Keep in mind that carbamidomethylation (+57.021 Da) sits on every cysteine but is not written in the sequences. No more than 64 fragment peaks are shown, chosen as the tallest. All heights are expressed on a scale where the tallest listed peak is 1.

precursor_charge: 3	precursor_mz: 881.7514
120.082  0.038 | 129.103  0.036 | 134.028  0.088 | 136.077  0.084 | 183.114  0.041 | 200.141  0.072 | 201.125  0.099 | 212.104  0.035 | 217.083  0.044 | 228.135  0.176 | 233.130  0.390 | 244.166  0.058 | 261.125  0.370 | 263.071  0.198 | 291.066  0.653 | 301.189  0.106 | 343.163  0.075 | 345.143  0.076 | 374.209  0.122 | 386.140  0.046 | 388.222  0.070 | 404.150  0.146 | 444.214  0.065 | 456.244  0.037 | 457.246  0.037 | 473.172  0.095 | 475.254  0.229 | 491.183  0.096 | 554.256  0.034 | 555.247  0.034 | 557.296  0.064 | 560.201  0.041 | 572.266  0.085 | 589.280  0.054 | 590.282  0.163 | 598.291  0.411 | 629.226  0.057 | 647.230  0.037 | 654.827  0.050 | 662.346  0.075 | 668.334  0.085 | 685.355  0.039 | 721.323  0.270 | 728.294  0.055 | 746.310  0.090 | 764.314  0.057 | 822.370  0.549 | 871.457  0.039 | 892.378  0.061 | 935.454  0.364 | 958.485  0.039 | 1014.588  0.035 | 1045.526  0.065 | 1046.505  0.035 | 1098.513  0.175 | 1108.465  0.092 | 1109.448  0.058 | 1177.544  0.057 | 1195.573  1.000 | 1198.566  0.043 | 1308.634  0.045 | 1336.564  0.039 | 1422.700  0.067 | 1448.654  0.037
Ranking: {"CELSSSVQ(+0.98)TDINLPYLTMDSSGPK": "99%"}
PTMs: deamidation on Q8
Chemical formula: C111H179N27O43S2
Precursor mass error: +8.8 ppm
Matched intensity: 67%
Order taken from the database: C1-Q8, T9-I11, P23-K24
Fragment ions: 129.103: y1-H2O; 136.077: Y immonium; 183.114: int(LS-H2O); 200.141: int(IN-CO); 201.125: int(LS); 217.083: int(TD); 228.135: int(IN); 233.130: int(PY-CO); 244.166: y2; 261.125: int(PY); 301.189: y3; 343.163: int(DIN); 374.209: int(LPY); 388.222: y4; 444.214: int(TDIN); 456.244: int(DINL); 457.246: y5-H2O; 475.254: y5; 572.266: y6-H2O; 589.280: y11-H2O++; 590.282: y6; 598.291: y11++; 654.827: y12++; 721.323: y7; 822.370: y8; 892.378: b8; 935.454: y9; 1098.513: y10; 1195.573: y11; 1422.700: y13; 1448.654: b13

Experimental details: The sample is from Homo sapiens. Recorded for this sample: method: Q Exactive, LC-MS/MS. The peptides come from proteins digested with trypsin. Peptides were fragmented with HCD.